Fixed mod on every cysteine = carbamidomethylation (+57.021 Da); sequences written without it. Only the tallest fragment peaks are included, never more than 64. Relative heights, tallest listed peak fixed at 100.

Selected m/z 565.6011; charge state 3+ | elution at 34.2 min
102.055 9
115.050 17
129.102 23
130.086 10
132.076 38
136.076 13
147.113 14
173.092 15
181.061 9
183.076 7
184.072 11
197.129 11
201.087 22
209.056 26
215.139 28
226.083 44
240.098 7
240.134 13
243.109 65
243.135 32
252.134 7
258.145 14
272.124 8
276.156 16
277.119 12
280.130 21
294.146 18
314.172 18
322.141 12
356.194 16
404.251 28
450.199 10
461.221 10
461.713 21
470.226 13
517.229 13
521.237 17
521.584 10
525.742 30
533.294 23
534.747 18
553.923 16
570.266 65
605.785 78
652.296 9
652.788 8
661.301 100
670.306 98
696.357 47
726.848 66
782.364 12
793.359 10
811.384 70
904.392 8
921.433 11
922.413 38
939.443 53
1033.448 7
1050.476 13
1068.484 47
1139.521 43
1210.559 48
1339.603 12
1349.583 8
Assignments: y1+ at 147.11; y2+ at 276.16; y3+ at 404.25; y4+ at 533.29; y5+ at 696.36; y6+ at 811.38; y7+ at 939.44; y7++ at 470.23; y8+ at 1068.48; y8++ at 534.75; y9+ at 1139.52; y9++ at 570.27; y10+ at 1210.56; y10++ at 605.79; y11+ at 1339.60; y11++ at 670.31; y12++ at 726.85; b2+ at 243.11; b3+ at 356.19; y1-H2O+ at 129.10; y1-NH3+ at 130.09; y2-H2O+ at 258.15; y7-H2O+ at 921.43; y7-NH3+ at 922.41; y7-H2O++ at 461.22; y7-NH3++ at 461.71; y8-H2O+ at 1050.48; y8-H2O++ at 525.74; y11-H2O++ at 661.30; y13-NH3++ at 782.36; b2-NH3+ at 226.08; EA-CO internal at 173.09; EA-H2O internal at 183.08; EA internal at 201.09; IE-CO internal at 215.14; IE internal at 243.14; EAA internal at 272.12; IEA internal at 314.17; imm E at 102.06; imm Y at 136.08
Potential peptides:
1) NQIEAAEQDYEKEK, near certain
Mods: none
Precursor mass error: +1.2 ppm
Share of listed intensity explained: 80%
Bonds covered: 12 of 13
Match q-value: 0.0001

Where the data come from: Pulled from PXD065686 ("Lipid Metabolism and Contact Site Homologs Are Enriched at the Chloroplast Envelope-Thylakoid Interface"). organism=Lathyrus oleraceus. Conditions of this sample: material: chloroplast membrane fraction; extract: sucrose gradient membrane fraction, in-gel tryptic digest. The sample was digested using trypsin. Recorded on Orbitrap Eclipse.